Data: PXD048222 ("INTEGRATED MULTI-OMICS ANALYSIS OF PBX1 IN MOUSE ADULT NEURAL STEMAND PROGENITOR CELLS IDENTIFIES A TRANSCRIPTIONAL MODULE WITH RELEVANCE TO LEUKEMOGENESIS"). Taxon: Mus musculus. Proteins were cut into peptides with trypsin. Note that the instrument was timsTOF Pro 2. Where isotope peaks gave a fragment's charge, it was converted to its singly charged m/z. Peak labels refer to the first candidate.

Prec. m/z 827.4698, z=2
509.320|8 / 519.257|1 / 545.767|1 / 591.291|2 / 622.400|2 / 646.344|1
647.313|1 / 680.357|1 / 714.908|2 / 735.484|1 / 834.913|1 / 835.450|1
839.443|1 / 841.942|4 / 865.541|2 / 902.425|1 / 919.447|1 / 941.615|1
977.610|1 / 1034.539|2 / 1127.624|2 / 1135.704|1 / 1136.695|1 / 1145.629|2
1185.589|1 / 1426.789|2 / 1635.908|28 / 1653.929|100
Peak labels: 509.32 -> y4, 622.40 -> y5, 735.48 -> y6, 977.61 -> y8, 1135.70 -> y10, 1426.79 -> y12, 519.26 -> b4, 919.45 -> b8, 1145.63 -> b10, 902.43 -> b8-NH3, 1127.62 -> b10-H2O, 1653.93 -> precursor
Peptide call: QVYQASLELIPHKK
Match confidence: 0.90
Calculated monoisotopic mass: 1652.9250 Da
Mass error: +0.0 ppm
Intensity explained: 71%
Bond coverage: 6 of 13
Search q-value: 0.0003
Protein match: Crooked neck-like protein 1 (Crnkl1, P63154)
Protein positions: 395-408
Taxon: Mus musculus